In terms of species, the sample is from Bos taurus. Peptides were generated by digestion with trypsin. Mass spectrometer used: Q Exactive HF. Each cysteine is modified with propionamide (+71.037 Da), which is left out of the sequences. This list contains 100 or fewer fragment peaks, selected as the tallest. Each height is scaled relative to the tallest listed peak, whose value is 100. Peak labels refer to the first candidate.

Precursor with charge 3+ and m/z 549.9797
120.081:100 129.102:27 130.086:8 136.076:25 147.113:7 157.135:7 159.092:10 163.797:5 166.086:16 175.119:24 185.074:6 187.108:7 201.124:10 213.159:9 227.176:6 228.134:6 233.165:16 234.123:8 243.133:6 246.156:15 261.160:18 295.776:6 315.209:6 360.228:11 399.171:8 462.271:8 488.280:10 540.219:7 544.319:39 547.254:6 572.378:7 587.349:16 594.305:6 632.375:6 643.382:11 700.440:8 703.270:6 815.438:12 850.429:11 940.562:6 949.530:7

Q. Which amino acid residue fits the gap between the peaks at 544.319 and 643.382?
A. Gap: 99.063 | Match: valine (V) | Residue mass: 99.068

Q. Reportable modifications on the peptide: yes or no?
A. No, nothing to report.

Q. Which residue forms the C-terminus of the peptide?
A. Arginine (R).

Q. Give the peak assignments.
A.
y(1)+	175.119
y(2)+	246.156
y(5)+	544.319
y(6)+	643.382
y(8)+	815.438
b(2)+	261.160
b(3)+	360.228
b(5)+	572.378
a(2)+	233.165
int. LV	213.159
int. LN	228.134
imm(F)	120.081

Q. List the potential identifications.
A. FLVVLNFGDVGQLAR
Estimated probability: 99%

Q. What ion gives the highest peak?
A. mz=120.081; ion=imm(F); description=the immonium ion of phenylalanine

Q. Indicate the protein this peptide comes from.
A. SLC3A2 protein (SLC3A2, Q08DL0), residues 505 to 519.

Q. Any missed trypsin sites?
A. Missed cleavages: none.

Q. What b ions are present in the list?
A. b2, b3 and b5.